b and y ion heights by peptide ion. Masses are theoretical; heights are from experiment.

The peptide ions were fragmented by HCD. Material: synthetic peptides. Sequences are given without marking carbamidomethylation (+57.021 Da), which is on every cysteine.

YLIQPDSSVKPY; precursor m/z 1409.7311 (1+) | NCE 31
    (277.155, 10000) b2
    (279.134, 3401) y2
    (390.239, 3989) b3
    (407.229, 4402) y3
    (506.297, 492) y4
    (518.297, 3867) b4
    (593.329, 508) y5
    (615.350, 328) b5
    (680.361, 2346) y6
    (730.377, 426) b6
    (795.388, 160) y7
    (817.409, 1089) b7
    (892.441, 6860) y8
    (904.441, 1729) b8
    (1003.509, 2886) b9
    (1020.500, 587) y9
    (1131.604, 1937) b10
    (1133.584, 576) y10
    (1228.657, 903) b11
    (1246.668, 394) y11

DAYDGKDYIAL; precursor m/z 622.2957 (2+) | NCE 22
    (132.102, 3677) y1
    (187.071, 1816) b2
    (203.139, 10000) y2
    (316.223, 327) y3
    (350.135, 1071) b3
    (464.688, 652) b8^2
    (465.162, 769) b4
    (479.286, 53) y4
    (521.230, 2052) b9^2
    (522.183, 163) b5
    (529.264, 2451) y9^2
    (556.748, 2686) b10^2
    (564.782, 39) y10^2
    (594.313, 70) y5
    (650.278, 366) b6
    (722.408, 149) y6
    (765.305, 458) b7
    (779.430, 1598) y7
    (894.457, 3401) y8
    (928.368, 5176) b8
    (1041.452, 8813) b9
    (1057.520, 1726) y9
    (1112.490, 3630) b10

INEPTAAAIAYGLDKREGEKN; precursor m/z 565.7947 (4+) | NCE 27
    (133.061, 2330) y1
    (228.134, 2493) b2
    (261.156, 170) y2
    (357.177, 1442) b3
    (430.733, 726) y7^2
    (436.890, 354) y11^3
    (460.569, 626) y12^3
    (498.263, 637) y13^3
    (544.788, 131) y9^2
    (545.621, 382) y15^3
    (562.305, 87) b16^3
    (569.300, 283) y16^3
    (573.299, 1526) y10^2
    (602.983, 585) y17^3
    (624.327, 353) b18^3
    (626.314, 462) b6
    (635.334, 10000) y18^3
    (654.831, 3257) y11^2
    (678.348, 481) y19^3
    (690.349, 4539) y12^2
    (697.352, 923) b7
    (716.362, 295) y20^3
    (746.891, 2079) y13^2
    (768.389, 1174) b8
    (782.410, 2524) y14^2
    (817.928, 1575) y15^2
    (853.447, 1467) y16^2
    (860.458, 238) y7
    (881.473, 125) b9
    (903.971, 1058) y17^2
    (952.497, 2308) y18^2
    (952.510, 2308) b10

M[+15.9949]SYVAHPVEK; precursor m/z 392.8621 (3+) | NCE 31
    (147.113, 2859) y1
    (236.642, 3311) y4^2
    (276.155, 1698) y2
    (305.171, 2566) y5^2
    (340.690, 2720) y6^2
    (375.224, 1361) y3
    (390.224, 3167) y7^2
    (471.756, 421) y8^2
    (472.277, 10000) y4
    (515.272, 686) y9^2
    (568.244, 422) b5
    (609.336, 1722) y5
    (680.373, 3115) y6
    (779.441, 1206) y7

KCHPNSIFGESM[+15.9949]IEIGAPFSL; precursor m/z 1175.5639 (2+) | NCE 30
    (110.071, 97) H immonium
    (132.102, 63) y1
    (219.134, 533) y2
    (289.133, 291) b2
    (366.202, 681) y3
    (426.192, 933) b3
    (463.255, 10000) y4
    (534.292, 1012) y5
    (591.314, 611) y6
    (629.288, 113) b11^2
    (637.287, 280) b5
    (702.805, 591) b12^2
    (704.398, 692) y7
    (724.320, 180) b6
    (759.347, 630) b13^2
    (823.869, 1769) b14^2
    (833.440, 263) y8
    (837.404, 934) b7
    (880.411, 690) b15^2
    (908.921, 735) b16^2
    (944.440, 1709) b17^2
    (984.472, 784) b8
    (992.966, 200) b18^2
    (1041.493, 199) b9
    (1066.501, 329) b19^2
    (1110.017, 166) b20^2
    (1170.536, 552) b10
    (1257.568, 146) b11

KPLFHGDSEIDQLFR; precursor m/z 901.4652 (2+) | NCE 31
    (175.119, 1677) y1
    (226.155, 1340) b2
    (322.187, 221) y2
    (339.239, 2075) b3
    (398.211, 325) b7^2
    (435.271, 372) y3
    (486.307, 3596) b4
    (563.330, 6768) y4
    (623.366, 2666) b5
    (658.815, 4443) y11^2
    (678.357, 809) y5
    (680.388, 341) b6
    (684.333, 727) b12^2
    (732.349, 2104) y12^2
    (740.875, 421) b13^2
    (788.891, 1356) y13^2
    (791.441, 1415) y6
    (795.415, 1252) b7
    (837.418, 8672) y14^2
    (920.484, 465) y7
    (1007.516, 4773) y8
    (1011.489, 418) b9
    (1122.543, 1580) y9
    (1124.573, 344) b10
    (1179.564, 10000) y10
    (1239.600, 1716) b11
    (1316.623, 8008) y11
    (1367.659, 536) b12
    (1463.691, 4150) y12
    (1480.743, 255) b13
    (1576.775, 2008) y13
    (1673.828, 493) y14

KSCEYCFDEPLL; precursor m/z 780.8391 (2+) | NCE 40
    (132.102, 2167) y1
    (216.134, 1000) b2
    (245.186, 7998) y2
    (342.239, 10000) y3
    (376.165, 1665) b3
    (488.189, 844) b7^2
    (505.208, 3901) b4
    (668.271, 6431) b5
    (828.302, 5894) b6
    (975.370, 2312) b7
    (1090.397, 7163) b8
    (1219.439, 3230) b9